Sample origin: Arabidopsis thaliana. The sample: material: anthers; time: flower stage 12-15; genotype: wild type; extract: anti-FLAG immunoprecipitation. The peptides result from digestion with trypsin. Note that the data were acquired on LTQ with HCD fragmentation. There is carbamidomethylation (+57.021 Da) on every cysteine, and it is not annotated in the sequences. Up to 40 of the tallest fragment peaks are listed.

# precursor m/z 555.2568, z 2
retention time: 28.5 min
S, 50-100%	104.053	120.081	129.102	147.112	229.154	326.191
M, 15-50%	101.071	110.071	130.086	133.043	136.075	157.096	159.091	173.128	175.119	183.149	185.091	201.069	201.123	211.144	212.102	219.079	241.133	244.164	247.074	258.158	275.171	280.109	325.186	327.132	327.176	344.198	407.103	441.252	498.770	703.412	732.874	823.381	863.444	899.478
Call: MDCFPALQK (confidence 98%)
Chemical formula: C48H76N12O14S2
Calculated monoisotopic mass: 1108.5045 Da
Share of listed intensity explained: 33%
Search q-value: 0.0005
Protein match: Protein transport protein SEC13 homolog B (SEC13B, O64740)
Residues: 200-208
Order taken from the database: M1-D2, F4-L7
Fragment matches:
147.11	y1
120.08	F immonium
129.10	y1-18
104.05	M immonium
130.09	y1-17
133.04	C(cam) immonium
101.07	Q immonium
247.07	b2
407.10	b3
703.41	y6
863.44	y7
219.08	a2
275.17	y2